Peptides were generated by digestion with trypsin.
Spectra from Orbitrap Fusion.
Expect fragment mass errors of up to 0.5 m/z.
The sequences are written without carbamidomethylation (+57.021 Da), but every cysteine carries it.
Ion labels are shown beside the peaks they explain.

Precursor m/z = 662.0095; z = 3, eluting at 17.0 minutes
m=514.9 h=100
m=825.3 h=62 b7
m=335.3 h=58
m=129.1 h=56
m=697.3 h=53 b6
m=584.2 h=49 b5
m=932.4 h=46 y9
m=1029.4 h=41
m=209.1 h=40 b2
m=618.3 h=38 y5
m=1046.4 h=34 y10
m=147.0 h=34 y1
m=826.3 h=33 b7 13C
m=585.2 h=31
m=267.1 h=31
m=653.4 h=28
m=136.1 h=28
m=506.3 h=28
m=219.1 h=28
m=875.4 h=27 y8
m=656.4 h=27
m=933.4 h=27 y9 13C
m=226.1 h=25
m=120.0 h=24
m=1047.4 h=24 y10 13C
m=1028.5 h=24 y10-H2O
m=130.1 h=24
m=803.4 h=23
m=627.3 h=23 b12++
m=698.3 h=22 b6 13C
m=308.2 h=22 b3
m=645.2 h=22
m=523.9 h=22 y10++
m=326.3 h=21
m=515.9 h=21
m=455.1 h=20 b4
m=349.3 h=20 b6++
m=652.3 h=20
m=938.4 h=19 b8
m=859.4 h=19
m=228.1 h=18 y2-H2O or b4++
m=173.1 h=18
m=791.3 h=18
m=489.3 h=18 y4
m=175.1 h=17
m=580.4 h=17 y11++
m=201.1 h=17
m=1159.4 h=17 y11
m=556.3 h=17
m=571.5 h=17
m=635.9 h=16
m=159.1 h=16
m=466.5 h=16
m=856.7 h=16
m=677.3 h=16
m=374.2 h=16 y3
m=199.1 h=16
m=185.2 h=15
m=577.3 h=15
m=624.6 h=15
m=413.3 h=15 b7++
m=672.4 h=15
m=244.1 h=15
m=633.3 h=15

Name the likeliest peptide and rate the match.
1. AHVM[Oxidation]EIQLNGGSIEDKVK: 0.99